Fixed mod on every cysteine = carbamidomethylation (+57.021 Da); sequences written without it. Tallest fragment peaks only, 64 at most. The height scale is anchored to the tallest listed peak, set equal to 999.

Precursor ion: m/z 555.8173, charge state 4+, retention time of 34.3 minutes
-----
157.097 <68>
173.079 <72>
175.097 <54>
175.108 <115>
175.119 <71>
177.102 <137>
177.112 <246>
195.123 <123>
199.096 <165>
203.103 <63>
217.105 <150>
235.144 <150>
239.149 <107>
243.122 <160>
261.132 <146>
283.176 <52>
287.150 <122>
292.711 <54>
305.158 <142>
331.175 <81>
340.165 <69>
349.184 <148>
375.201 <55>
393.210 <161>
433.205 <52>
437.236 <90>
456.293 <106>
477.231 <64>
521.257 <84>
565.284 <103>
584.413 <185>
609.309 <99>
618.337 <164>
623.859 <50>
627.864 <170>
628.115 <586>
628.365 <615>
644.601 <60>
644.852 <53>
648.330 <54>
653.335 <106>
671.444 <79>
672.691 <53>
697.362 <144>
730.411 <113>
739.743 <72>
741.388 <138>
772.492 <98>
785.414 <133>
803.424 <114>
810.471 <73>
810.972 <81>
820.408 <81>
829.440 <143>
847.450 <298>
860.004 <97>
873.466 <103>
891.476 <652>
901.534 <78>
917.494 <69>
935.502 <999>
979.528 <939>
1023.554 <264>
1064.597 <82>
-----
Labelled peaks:
584.413 y5
292.711 y5^2+
671.444 y6 +S
772.492 y7 +T
901.534 y8 +E
1064.597 y9 +Y
810.471 y14^2+
860.004 y15^2+ +V
203.103 b2 +TT
175.108 a2
810.972 y14^2+ M+1
Match: TTGEIVSIKQVYETSPVKIK [good]
PTMs: none | Formula: C100H170N24O32 | Calculated mass: 2219.2413 Da | Bond coverage: 8 of 19 | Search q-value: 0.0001 | Protein match: Large ribosomal subunit protein eL20 (RpL18A, P41093) | Position in protein: 57-76

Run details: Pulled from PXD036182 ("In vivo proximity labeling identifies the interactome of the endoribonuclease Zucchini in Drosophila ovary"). Species sampled: Drosophila melanogaster. Conditions of this sample: material: ovary; genotype: transgenic Zucchini-TurboID; treatment: bait: Zucchini-TurboID; extract: streptavidin-enriched biotinylated peptides. Enzyme: trypsin. Instrument used: Orbitrap Eclipse. Fragmentation used: HCD.